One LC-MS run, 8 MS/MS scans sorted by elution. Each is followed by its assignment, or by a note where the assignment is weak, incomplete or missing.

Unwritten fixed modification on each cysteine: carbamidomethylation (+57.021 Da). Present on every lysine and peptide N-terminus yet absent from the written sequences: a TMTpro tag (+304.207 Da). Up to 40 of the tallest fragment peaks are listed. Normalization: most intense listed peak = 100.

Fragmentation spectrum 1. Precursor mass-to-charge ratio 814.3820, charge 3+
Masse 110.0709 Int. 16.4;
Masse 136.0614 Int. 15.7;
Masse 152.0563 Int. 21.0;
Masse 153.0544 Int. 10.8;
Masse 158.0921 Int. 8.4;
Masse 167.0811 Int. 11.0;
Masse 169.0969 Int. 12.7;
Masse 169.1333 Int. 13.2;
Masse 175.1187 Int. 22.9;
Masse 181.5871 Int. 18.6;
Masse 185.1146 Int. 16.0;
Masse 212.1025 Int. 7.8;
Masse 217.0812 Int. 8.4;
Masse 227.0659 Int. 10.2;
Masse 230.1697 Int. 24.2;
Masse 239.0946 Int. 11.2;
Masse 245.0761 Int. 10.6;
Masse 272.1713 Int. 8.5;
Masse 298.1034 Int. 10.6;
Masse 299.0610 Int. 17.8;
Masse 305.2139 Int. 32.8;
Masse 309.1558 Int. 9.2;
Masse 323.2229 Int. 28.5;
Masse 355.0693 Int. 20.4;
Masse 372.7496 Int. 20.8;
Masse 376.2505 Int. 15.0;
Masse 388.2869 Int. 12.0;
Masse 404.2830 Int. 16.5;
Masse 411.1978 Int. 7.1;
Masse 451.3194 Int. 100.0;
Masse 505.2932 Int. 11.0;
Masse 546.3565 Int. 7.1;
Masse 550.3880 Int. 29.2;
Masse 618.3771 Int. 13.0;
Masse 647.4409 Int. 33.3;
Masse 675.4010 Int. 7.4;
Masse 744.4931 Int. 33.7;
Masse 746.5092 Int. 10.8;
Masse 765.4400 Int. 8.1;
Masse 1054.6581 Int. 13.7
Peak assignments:
451.32 → y1
550.39 → y2
647.44 → y3
744.49 → y4
372.75 → y4^2+
376.25 → b1
505.29 → b2
618.38 → b3
675.40 → b4
305.21 → whole tag
Peptide matches:
#1 AELGM[Oxidation]NDS[Phospho]PSQS[Phospho]PPVK [70%]
#2 AELGM[Oxidation]NDS[Phospho]PS[Phospho]QSPPVK [15%]
#3 AELGM[Oxidation]NDSPS[Phospho]QS[Phospho]PPVK [10%]
Same sequence; the site is what is uncertain.

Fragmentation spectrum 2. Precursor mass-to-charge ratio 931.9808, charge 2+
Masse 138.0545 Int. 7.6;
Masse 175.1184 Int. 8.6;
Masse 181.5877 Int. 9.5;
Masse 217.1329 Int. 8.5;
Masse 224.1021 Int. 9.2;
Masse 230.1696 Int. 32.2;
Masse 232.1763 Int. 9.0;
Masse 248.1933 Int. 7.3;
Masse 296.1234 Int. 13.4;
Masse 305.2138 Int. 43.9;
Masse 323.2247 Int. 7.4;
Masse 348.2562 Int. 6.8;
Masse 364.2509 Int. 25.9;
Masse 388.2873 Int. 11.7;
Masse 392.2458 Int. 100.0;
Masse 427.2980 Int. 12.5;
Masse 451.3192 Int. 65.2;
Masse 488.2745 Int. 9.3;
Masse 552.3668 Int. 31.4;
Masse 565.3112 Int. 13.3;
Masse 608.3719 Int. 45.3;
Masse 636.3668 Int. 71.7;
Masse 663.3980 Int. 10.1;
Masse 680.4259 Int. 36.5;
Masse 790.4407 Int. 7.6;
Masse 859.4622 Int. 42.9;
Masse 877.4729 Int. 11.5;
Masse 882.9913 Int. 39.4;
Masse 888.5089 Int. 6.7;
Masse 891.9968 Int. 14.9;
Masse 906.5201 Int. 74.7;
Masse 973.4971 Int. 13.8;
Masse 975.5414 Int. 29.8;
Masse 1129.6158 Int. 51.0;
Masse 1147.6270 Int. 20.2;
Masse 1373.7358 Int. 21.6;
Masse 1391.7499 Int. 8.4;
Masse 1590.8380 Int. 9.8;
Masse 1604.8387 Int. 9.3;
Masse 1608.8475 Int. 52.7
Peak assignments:
451.32 → y1
552.37 → y2
680.43 → y3
906.52 → y5
392.25 → b1
636.37 → b3
790.44 → b5
663.40 → y3-NH3
888.51 → y5-H2O
975.54 → y6-H3PO4
488.27 → y6-H3PO4^2+
1129.62 → y8-H3PO4
565.31 → y8-H3PO4^2+
1373.74 → y10-H3PO4
859.46 → b6-H3PO4
364.25 → a1
608.37 → a3
882.99 → prec-H3PO4^2+
305.21 → whole tag
Peptide matches:
#1 SPFPGS[Phospho]PEQTK [99%]
Formula: C68[13C]14H130N15[15N]4O27P; Error: -0.1 ppm; Intensity explained: 72%; Protein: tRNA (guanine-N(7)-)-methyltransferase non-catalytic subunit WDR4 (Wdr4, Q9EP82); Protein positions: 392-402

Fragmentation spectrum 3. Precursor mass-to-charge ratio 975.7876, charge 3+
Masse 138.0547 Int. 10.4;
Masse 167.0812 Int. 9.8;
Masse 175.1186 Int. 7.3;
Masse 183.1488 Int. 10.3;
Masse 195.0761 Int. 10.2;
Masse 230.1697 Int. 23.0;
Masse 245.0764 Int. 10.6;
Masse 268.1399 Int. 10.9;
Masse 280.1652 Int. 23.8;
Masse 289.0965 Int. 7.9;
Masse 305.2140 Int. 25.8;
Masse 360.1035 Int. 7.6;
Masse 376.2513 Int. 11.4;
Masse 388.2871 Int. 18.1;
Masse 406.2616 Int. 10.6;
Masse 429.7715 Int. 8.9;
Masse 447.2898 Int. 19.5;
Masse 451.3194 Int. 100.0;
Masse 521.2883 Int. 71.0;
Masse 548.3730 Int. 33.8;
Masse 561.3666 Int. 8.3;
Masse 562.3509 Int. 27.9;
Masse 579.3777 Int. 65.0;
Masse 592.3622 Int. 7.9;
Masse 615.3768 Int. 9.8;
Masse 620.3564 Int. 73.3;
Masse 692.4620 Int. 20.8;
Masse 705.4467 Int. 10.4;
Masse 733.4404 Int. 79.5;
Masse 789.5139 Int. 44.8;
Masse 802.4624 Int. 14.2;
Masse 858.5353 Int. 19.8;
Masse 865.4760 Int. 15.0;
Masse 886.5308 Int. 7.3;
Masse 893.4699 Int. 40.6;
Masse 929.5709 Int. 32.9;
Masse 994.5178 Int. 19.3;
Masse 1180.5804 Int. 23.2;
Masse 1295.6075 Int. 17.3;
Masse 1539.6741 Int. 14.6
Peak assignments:
451.32 → y1
579.38 → y2
692.46 → y3
789.51 → y4
406.26 → b1
521.29 → b2
620.36 → b3
733.44 → b4
893.47 → b5
994.52 → b6
1180.58 → b8
1295.61 → b9
1539.67 → b11
561.37 → y2-H2O
562.35 → y2-NH3
858.54 → y5-H3PO4
429.77 → y5-H3PO4^2+
929.57 → y6-H3PO4
592.36 → a3
705.45 → a4
865.48 → a5
245.08 → int ED
289.10 → int CQ
360.10 → int DED
305.21 → whole tag
Peptide matches:
#1 TDVLCTGEDEDCQAAS[Phospho]PLQK [99%]
Formula: C105[13C]14H196N27[15N]4O47PS2; Error: -0.7 ppm; Intensity explained: 78%; Protein: BCL-6 corepressor (Bcor, Q8CGN4); Protein positions: 1333-1352

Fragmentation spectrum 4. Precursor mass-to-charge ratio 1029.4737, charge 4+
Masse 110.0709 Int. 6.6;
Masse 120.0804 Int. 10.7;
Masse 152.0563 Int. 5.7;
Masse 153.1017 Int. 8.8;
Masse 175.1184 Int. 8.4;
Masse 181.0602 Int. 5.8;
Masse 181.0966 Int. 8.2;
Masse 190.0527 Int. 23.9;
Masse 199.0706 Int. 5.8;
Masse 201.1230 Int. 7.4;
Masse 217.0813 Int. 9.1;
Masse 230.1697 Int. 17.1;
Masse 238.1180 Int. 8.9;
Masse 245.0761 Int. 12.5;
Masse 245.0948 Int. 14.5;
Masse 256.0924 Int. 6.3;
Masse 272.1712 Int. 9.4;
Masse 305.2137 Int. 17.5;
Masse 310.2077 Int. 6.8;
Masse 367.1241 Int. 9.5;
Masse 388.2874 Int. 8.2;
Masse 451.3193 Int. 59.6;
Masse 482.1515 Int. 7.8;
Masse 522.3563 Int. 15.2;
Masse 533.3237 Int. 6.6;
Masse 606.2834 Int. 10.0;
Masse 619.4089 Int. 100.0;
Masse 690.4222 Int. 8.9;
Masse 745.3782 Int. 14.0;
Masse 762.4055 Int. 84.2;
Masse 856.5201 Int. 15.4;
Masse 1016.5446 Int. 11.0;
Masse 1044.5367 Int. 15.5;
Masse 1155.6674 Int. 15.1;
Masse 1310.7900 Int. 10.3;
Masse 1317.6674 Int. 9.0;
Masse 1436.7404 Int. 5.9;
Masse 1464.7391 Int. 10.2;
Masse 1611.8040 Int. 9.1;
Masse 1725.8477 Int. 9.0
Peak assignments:
451.32 → y1
522.36 → y2
619.41 → y3
310.21 → y3^2+
762.41 → b4
1044.54 → b7
1317.67 → b10
1464.74 → b11
1611.80 → b12
1725.85 → b13
856.52 → y6-CH4SO
745.38 → b4-NH3
1016.54 → a7
1436.74 → a11
199.07 → int SE-H2O
217.08 → int SE
245.08 → int ED
245.09 → int PM[Oxidation]
120.08 → Imm-F
305.21 → whole tag
Peptide matches:
#1 GREDPGQVSSFFNSEEAES[Phospho]GEDEDIVGPM[Oxidation]PAK [45%]
#2 GREDPGQVSSFFNS[Phospho]EEAESGEDEDIVGPM[Oxidation]PAK [45%]
Same sequence; the site is what is uncertain.
Protein: GPALPP motifs-containing protein 1 (Gpalpp1, Q69ZC8); Protein positions: 128-159

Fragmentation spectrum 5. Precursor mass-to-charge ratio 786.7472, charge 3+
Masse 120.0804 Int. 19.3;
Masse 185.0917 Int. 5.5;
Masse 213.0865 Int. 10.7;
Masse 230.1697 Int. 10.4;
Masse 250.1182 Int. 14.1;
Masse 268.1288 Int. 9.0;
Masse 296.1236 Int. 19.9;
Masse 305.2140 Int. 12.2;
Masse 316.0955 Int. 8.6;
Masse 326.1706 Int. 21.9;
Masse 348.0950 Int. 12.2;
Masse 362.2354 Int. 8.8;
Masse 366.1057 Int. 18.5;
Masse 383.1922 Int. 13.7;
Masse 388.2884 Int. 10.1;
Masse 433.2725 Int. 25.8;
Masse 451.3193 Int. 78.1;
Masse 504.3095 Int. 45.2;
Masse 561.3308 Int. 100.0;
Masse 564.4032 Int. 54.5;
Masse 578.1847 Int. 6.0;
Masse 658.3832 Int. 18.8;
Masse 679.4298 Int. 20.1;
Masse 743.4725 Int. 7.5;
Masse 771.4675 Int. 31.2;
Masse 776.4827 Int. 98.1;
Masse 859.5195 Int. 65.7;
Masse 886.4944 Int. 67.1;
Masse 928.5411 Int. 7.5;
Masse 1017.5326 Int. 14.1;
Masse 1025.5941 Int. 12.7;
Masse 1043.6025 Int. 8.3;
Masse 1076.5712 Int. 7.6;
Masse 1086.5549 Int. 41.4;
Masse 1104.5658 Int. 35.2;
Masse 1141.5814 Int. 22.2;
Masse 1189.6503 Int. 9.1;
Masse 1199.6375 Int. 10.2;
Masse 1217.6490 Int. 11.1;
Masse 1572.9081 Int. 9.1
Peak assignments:
451.32 → y1
564.40 → y2
679.43 → y3
776.48 → y4
1141.58 → y7
362.24 → b1
433.27 → b2
504.31 → b3
561.33 → b4
658.38 → b5
771.47 → b6
886.49 → b7
1017.53 → b8
1104.57 → b9
1217.65 → b10
859.52 → y5-H3PO4
1043.60 → y7-H3PO4
1086.55 → b9-H2O
1199.64 → b10-H2O
743.47 → a6
1076.57 → a9
1189.65 → a10
185.09 → int PS
213.09 → int PD
326.17 → int PLD
348.10 → int PST[Phospho]-H2O
366.11 → int PST[Phospho]
383.19 → int GPLD
578.18 → int PST[Phospho]PD
305.21 → whole tag
Peptide matches:
#1 GAAGPLDMSLPST[Phospho]PDIK [90%]
#2 GAAGPLDMSLPS[Phospho]TPDIK [10%]
Same sequence; the site is what is uncertain.
Formula: C88[13C]14H171N20[15N]4O34PS; Error: -0.1 ppm; Intensity explained: 88%

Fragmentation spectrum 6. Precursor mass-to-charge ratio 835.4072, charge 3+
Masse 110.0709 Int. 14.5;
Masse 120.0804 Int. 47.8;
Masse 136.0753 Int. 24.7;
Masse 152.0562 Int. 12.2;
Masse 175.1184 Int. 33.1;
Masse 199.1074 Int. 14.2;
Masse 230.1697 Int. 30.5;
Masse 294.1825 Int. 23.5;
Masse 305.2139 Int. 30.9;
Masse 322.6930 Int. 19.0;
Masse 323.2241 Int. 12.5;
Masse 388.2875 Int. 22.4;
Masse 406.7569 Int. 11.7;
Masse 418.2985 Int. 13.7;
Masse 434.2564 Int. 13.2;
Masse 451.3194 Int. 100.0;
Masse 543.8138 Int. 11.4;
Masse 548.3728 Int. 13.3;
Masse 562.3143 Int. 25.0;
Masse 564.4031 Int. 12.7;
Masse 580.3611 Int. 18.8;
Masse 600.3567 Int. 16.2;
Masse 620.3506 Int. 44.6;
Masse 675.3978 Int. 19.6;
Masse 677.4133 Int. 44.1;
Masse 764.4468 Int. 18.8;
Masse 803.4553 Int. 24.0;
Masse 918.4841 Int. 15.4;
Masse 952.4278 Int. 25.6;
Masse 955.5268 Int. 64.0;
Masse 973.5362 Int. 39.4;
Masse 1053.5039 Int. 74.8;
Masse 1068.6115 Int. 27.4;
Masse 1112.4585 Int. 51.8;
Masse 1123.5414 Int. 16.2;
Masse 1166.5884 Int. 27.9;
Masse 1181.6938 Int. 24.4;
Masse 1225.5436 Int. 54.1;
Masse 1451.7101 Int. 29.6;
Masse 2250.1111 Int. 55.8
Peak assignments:
175.12 → y1
620.35 → y5
952.43 → y8
1112.46 → y9
1225.54 → y10
1451.71 → y12
1053.50 → b7
1166.59 → b8
294.18 → b3-H3PO4^2+
322.69 → b4-H3PO4^2+
955.53 → b7-H3PO4
1068.61 → b8-H3PO4
1181.69 → b9-H3PO4
120.08 → Imm-F
305.21 → whole tag
Peptide matches:
#1 RGS[Phospho]GPVDLLLCCGDFQAVR [99%]
Formula: C97[13C]7H172N29[15N]2O34PS2; Error: -1.6 ppm; Intensity explained: 49%; Protein: Lariat debranching enzyme (Dbr1, Q923B1); Protein positions: 26-44

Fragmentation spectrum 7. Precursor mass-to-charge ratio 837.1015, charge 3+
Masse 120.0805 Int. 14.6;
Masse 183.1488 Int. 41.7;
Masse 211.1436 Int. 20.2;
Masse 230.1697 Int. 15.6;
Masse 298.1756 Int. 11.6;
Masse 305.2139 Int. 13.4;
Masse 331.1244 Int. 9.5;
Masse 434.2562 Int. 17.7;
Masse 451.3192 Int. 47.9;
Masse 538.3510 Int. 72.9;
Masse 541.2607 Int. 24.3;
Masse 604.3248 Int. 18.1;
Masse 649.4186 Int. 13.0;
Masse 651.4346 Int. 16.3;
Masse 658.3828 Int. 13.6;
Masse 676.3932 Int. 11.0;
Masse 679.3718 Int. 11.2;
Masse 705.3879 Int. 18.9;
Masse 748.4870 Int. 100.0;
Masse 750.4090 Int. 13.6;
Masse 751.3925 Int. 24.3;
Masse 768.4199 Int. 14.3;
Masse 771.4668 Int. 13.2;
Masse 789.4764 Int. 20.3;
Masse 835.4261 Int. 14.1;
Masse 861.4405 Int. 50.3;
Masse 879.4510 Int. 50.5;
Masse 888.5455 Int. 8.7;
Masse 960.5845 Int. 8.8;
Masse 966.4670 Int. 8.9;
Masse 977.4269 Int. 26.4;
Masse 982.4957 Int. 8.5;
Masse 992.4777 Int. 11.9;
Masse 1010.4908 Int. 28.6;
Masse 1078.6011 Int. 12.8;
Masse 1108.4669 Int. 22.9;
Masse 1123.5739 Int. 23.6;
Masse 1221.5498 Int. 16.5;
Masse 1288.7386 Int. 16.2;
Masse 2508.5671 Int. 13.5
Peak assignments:
451.32 → y1
538.35 → y2
651.43 → y3
748.49 → y4
1078.60 → y7
1288.74 → y9
434.26 → b1
977.43 → b5
1108.47 → b6
1221.55 → b7
604.32 → b3-H3PO4
751.39 → b4-H3PO4
879.45 → b5-H3PO4
1010.49 → b6-H3PO4
1123.57 → b7-H3PO4
183.15 → int LP-CO
211.14 → int LP
298.18 → int PIS
331.12 → int SNE
541.26 → int PISNE
120.08 → Imm-F
305.21 → whole tag
Peptide matches:
#1 ETS[Phospho]FQMLPISNEPISK [70%]
#2 ET[Phospho]SFQMLPISNEPISK [30%]
Same sequence; the site is what is uncertain.
Protein: Leucine-rich repeat transmembrane protein FLRT3 (Flrt3, Q8BGT1); Protein positions: 591-606

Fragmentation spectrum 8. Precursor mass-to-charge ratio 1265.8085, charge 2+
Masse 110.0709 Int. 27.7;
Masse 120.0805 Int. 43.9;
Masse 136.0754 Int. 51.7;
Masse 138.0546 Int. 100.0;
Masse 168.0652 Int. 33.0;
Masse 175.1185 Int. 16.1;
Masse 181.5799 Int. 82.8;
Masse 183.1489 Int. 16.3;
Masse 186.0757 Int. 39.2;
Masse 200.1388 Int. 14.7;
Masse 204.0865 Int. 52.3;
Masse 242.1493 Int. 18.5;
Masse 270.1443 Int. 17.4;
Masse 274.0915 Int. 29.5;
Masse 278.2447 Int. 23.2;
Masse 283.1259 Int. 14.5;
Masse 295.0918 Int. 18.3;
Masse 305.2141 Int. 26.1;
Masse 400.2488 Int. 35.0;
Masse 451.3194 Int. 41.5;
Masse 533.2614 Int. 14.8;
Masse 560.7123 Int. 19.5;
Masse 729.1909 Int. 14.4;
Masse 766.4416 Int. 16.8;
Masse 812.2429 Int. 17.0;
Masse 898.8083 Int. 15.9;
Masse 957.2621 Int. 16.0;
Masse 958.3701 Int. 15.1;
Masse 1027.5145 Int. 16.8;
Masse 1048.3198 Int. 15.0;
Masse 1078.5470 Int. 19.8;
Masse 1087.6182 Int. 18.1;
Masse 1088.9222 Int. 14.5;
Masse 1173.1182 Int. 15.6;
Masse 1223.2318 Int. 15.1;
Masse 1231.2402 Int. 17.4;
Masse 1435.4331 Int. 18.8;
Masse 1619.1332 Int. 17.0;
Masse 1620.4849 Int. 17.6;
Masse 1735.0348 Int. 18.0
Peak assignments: no assignments
Peptide matches: no confident match

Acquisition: Organism of origin: Mus musculus. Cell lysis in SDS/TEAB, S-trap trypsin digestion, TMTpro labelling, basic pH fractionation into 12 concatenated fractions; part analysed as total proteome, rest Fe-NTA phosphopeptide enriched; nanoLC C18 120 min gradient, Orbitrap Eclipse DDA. The sample: material: chondrocytes; extract: phosphopeptide enriched (Fe-NTA); fraction: 12. Peptides were produced with trypsin as the protease.